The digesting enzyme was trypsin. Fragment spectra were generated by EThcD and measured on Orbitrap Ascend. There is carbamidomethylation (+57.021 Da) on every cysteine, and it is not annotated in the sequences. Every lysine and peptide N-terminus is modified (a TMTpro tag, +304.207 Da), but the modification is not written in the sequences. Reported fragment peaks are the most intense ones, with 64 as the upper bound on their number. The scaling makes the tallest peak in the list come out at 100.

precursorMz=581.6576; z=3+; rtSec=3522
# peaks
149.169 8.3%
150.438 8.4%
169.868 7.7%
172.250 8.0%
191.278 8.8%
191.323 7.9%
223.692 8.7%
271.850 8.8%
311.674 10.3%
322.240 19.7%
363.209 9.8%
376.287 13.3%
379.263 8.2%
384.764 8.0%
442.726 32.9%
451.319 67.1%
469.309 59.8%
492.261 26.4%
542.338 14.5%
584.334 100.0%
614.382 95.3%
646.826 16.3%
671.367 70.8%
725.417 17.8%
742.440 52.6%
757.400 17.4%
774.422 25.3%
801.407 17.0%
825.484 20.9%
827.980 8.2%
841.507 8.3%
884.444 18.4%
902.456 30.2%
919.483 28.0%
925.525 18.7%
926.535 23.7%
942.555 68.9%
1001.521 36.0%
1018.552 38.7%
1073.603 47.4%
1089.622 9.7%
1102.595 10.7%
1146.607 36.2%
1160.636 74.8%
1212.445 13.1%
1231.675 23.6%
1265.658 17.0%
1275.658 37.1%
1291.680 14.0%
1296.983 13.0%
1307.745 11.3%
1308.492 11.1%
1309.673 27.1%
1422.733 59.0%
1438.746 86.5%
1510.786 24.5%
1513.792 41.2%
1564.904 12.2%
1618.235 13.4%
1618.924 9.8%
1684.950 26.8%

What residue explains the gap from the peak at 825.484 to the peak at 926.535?
With a residue mass of 101.048, threonine (T) matches the gap of 101.051.

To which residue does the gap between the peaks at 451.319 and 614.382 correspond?
A difference of 163.063 is observed; it matches tyrosine (Y), residue mass 163.063.

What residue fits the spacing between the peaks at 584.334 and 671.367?
Taking the difference yields 87.033, in agreement with serine (S), residue mass 87.032.

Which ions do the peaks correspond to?
y1 at 451.319; y2 at 614.382; y3 at 742.440; y4 at 841.507; y5 at 942.555; y6 at 1089.622; y8 at 1291.680; z4 at 825.484; z5 at 926.535; z6 at 1073.603; z7 at 1160.636; z8 at 1275.658; b4 at 801.407; b5 at 902.456; b6 at 1001.521; c1 at 469.309; c2 at 584.334; c3 at 671.367; c5 at 919.483; c6 at 1018.552; c7 at 1146.607; c8 at 1309.673; y3-NH3 at 725.417; y3-NH3(2+) at 363.209; y5-NH3 at 925.525; b5-H2O at 884.444

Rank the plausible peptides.
- FDSFTVQYK	almost certain, 99%

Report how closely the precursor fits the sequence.
The error is -1.5 ppm relative to the theoretical m/z of 581.6585.